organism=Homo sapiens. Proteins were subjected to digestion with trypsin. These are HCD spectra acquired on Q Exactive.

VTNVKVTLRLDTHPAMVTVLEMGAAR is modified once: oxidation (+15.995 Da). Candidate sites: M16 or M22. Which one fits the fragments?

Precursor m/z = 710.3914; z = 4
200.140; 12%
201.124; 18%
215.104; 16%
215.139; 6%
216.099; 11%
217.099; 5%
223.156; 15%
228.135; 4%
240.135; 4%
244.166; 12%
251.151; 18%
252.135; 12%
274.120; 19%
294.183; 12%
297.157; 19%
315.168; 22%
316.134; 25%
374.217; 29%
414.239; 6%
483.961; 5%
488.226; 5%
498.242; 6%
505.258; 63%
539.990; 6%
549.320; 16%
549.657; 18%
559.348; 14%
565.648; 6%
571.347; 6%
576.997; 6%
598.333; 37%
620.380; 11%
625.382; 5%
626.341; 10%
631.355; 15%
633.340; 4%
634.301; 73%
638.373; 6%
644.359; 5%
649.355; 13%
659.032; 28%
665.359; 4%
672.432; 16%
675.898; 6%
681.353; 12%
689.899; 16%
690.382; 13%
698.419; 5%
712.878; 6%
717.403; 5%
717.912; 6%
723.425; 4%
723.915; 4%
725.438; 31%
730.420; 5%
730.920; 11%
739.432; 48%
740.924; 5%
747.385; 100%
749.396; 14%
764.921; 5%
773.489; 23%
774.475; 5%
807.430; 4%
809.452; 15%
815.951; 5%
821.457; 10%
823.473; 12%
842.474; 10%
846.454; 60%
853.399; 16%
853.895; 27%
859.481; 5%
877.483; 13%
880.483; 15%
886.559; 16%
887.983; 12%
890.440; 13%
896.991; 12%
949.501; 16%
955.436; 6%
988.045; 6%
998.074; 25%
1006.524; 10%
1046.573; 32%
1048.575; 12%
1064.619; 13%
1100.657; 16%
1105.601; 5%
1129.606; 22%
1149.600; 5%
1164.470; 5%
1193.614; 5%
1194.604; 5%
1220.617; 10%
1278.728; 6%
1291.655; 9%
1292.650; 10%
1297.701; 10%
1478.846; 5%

The modification sits at M16, so the peptide is VTNVKVTLRLDTHPAM[Oxidation]VTVLEMGAAR. Compatible with y5 at 505.258, y6 at 634.301 and y7 at 747.385: M16. Not compatible: M22.

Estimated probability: 99%
Marked peaks: 201.12: b2, 215.14: internal-TL, 216.10: internal-TN, 297.16: b3-H2O, 315.17: b3, 316.13: internal-PAM[Oxidation], 374.22: y4, 414.24: b4, 505.26: y5, 549.32: b15+++, 549.66: b15+++ isotope, 598.33: b16+++, 620.38: b11++, 631.36: b17+++, 634.30: y6, 649.36: y13-CH4SO++, 681.35: y13++, 730.42: b13-H2O++, 730.92: b13-NH3++, 739.43: b13++, 747.39: y7, 823.47: b15++, 846.45: y8, 887.98: b16-H2O++, 896.99: b16++, 988.05: b18-H2O++, 1046.57: y10, 1129.61: y11-CH4SO, 1193.61: y11, 1297.70: y13-CH4SO